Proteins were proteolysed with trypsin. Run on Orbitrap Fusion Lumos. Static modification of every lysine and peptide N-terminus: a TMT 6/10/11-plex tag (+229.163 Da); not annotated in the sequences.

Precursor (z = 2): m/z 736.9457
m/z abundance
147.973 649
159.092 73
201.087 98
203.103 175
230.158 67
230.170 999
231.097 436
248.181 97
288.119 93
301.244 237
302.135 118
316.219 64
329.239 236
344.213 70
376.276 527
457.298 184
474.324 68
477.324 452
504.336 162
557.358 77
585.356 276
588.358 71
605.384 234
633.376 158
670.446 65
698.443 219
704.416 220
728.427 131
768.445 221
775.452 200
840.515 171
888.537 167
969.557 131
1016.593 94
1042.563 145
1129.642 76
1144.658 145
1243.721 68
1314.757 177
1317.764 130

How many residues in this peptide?
9 residues in total.

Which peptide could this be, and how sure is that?
VQQLAAEQK - confident, 99%

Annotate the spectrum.
* 201.087 = int. AE
* 230.170 = intact tag
* 301.244 = a1
* 329.239 = b1
* 376.276 = y1
* 457.298 = b2
* 504.336 = y2
* 557.358 = a3
* 585.356 = b3
* 633.376 = y3
* 670.446 = a4
* 698.443 = b4
* 704.416 = y4
* 728.427 = precursor-NH3++
* 775.452 = y5
* 840.515 = b6
* 888.537 = y6
* 969.557 = b7
* 1016.593 = y7
* 1144.658 = y8

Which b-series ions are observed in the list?
b1, b2, b3, b4, b6 and b7.

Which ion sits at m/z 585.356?
You are looking at b3 at m/z 585.356, which corresponds to the first 3 residues (VQQ), charge 1+.

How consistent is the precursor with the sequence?
Calc. m/z 736.9455, error +0.3 ppm.